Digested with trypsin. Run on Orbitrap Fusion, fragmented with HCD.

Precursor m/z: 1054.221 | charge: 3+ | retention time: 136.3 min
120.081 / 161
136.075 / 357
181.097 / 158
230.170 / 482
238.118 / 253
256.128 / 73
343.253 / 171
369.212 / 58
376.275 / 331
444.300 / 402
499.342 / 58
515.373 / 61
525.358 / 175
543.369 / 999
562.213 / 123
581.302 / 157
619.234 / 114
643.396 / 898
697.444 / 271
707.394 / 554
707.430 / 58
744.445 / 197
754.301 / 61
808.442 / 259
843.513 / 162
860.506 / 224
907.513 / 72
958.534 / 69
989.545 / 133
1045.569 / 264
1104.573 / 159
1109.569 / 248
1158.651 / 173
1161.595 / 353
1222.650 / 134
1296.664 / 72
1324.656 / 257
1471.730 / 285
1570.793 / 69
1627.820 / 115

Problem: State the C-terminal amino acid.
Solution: It is lysine (K).

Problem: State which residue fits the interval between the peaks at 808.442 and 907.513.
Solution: Delta = 99.071; match: valine (V) (residue mass 99.068).

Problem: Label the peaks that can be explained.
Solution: 543.37 is b3, 643.40 is y4-CH4SO, 707.39 is y4, 230.17 is intact tag, 444.30 is b2, 136.08 is immonium Y, 1161.60 is b9, 376.28 is y1, 1471.73 is b11, 697.44 is b5, 1045.57 is y8-CH4SO, 808.44 is y5, 1324.66 is b10, 238.12 is int GPT-H2O, 1109.57 is y8, 860.51 is b6, 744.45 is y5-CH4SO, 525.36 is b3-H2O, 1158.65 is y9-CH4SO, 343.25 is b1, 843.51 is y6-CH4SO, 120.08 is immonium F, 1104.57 is b8, 1222.65 is y9, 989.55 is b7, 562.21 is int PGYED, 1627.82 is b13, 619.23 is int PGYEDG, 256.13 is int GPT, 907.51 is y6, 1296.66 is a10, 1570.79 is b12, 958.53 is y7-CH4SO, 515.37 is a3, 369.21 is int GPTI

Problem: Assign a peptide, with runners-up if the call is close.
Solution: (+229.16)-ITVPGYEDGYFVGPTILSDVTPSM(+15.99)K(+229.16) (confident, 99%)